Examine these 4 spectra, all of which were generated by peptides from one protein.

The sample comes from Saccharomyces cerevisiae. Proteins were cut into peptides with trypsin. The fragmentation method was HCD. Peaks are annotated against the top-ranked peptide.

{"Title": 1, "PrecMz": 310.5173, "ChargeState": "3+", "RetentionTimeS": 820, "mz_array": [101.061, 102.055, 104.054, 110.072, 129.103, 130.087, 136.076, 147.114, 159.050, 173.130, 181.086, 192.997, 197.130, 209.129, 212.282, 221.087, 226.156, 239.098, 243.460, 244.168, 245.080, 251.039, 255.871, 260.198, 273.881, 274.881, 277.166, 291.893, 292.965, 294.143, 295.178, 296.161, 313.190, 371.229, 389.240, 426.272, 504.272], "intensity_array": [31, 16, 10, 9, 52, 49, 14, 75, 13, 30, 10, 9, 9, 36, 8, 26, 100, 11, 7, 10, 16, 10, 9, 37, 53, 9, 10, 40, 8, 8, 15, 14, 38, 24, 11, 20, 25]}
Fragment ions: 147.114: y1 +K, 260.198: y2 +I, 389.240: y3 +E, 504.272: y4 +D, 226.156: b2 +KP, 313.190: b3 +S, 426.272: b4 +L, 129.103: y1-H2O, 130.087: y1-NH3, 371.229: y3-H2O, 209.129: b2-NH3, 295.178: b3-H2O, 296.161: b3-NH3, 245.080: int(DE), 102.055: Imm-E
Best hit: KPSLDEIK
Confidence: confident

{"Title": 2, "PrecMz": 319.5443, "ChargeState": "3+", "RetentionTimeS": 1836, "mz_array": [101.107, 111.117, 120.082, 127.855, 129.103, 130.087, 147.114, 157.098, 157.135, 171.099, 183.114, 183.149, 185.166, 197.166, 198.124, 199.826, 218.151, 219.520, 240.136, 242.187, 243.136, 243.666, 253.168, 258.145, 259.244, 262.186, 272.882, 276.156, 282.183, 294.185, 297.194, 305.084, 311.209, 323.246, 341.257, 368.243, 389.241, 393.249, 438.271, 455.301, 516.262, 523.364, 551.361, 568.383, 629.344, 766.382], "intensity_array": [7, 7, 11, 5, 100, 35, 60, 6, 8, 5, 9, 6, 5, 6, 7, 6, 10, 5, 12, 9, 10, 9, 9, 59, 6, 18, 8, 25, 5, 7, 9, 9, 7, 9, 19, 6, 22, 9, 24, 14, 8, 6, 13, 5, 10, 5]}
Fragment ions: 147.114: y1 +K, 276.156: y2 +E, 389.241: y3 +L, 242.187: b2 +KL, 341.257: b3 +V, 455.301: b4 +N, 568.383: b5 +L, 129.103: y1-H2O, 130.087: y1-NH3, 258.145: y2-H2O, 323.246: b3-H2O, 438.271: b4-NH3, 551.361: b5-NH3, 101.107: a1, 243.136: int(LE)
Best hit: KLVNLLEK
Confidence: confident

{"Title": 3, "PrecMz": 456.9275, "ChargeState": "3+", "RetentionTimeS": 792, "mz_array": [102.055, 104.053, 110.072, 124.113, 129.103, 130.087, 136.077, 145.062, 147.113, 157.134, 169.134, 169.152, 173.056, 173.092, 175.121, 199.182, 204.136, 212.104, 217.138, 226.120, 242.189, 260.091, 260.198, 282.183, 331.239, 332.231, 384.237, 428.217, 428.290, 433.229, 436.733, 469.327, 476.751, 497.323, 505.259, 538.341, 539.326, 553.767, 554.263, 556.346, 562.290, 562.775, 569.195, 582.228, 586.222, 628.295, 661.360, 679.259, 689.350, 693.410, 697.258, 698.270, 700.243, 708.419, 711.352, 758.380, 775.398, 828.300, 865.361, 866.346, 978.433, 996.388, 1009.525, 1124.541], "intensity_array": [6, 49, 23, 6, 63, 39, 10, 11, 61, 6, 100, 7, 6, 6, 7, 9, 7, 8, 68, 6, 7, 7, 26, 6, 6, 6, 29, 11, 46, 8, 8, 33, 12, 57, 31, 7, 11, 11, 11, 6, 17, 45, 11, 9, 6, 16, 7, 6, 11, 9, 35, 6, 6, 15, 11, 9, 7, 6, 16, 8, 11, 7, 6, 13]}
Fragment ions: 147.113: y1 +K, 204.136: y2 +G, 332.231: y3 +K, 562.290: y5 +DD, 661.360: y6 +V, 775.398: y7 +N, 436.733: y8++ +P, 384.237: b4, 497.323: b5 +L, 708.419: b7 +PN, 129.103: y1-H2O, 130.087: y1-NH3, 758.380: y7-NH3, 428.217: y8-NH3++, 469.327: a5
Best hit: RVAGLPNVDDKGK
Confidence: confident

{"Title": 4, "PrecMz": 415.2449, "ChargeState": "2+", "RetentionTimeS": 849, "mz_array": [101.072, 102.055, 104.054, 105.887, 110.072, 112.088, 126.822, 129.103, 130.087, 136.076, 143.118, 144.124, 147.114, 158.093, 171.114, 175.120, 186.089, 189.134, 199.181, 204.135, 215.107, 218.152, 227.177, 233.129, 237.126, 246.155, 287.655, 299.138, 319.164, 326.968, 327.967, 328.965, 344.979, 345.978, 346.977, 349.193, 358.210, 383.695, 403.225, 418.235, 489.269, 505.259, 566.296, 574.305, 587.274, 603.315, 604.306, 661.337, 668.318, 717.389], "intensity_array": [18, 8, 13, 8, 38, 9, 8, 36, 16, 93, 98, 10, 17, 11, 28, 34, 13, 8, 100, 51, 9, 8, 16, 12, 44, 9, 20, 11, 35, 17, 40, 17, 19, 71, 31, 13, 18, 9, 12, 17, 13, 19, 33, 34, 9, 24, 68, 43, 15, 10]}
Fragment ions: 147.114: y1 +K, 204.135: y2 +G, 319.164: y3 +D, 418.235: y4 +V, 489.269: y5 +A, 603.315: y6 +N, 227.177: b2 +LI, 129.103: y1-H2O, 130.087: y1-NH3, 199.181: a2
Best hit: LINAVDGK
Confidence: confident

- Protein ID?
  Cytochrome B pre-mRNA-processing protein 6 (CBP6, P07253).

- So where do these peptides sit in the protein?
  KLVNLLEK (13-20), RVAGLPNVDDKGK (42-54), KPSLDEIK (60-67), LINAVDGK (139-146).

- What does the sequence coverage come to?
  37 of 162 residues; coverage 23%.